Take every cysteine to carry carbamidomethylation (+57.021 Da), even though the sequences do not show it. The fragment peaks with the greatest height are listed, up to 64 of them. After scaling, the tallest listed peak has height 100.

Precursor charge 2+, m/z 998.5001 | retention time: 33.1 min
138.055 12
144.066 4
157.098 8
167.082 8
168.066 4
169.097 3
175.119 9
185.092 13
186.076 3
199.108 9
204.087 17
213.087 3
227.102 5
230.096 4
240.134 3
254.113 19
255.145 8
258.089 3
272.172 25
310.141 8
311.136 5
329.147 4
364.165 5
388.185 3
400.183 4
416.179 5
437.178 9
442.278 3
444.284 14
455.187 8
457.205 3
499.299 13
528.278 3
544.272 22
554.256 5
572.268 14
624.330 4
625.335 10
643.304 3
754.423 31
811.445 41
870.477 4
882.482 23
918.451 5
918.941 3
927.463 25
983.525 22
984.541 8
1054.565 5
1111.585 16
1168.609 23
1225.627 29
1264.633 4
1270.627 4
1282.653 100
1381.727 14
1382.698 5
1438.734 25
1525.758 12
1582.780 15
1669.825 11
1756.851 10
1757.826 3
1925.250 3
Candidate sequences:
* AAPSSGSGVGGGGATAGPGTGGLPR | very high
Modifications: none
Chemical formula: C81H134N28O31
Theoretical neutral mass: 1994.9770 Da
Mass error: +4.3 ppm
Intensity explained: 69%
Protein match: Translocase of outer mitochondrial membrane 70 (TOMM70, A0ABI7X7H0)
Organism: Felis catus
Observed mass: 1994.986 Da
Stretches of unproven order: P18-T20, G22-L23
Fragment assignments: int(GV) 157.098, int(PS-H2O) 167.082, int(AP) 169.097, y1 175.119, int(PS) 185.092, b3 240.134, y2-NH3 255.145, y2 272.172, int(PSSG) 329.147, int(PSSGS) 416.179, y4 442.278, y5 499.299, y8 754.423, y9 811.445, y10 882.482, y23-H2O++ 918.451, y23-NH3++ 918.941, y23++ 927.463, y11 983.525, y12 1054.565, y13 1111.585, y14 1168.609, y15 1225.627, y16-H2O 1264.633, y16 1282.653, y17 1381.727, y18 1438.734, y19 1525.758, y20 1582.780, y21 1669.825, y22 1756.851

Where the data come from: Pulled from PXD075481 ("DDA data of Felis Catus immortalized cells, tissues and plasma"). Material from Felis catus was analysed. The sample: material: brain tissue; health: healthy. The proteins underwent trypsin digestion. How were the spectra acquired? On Q Exactive HF, using HCD.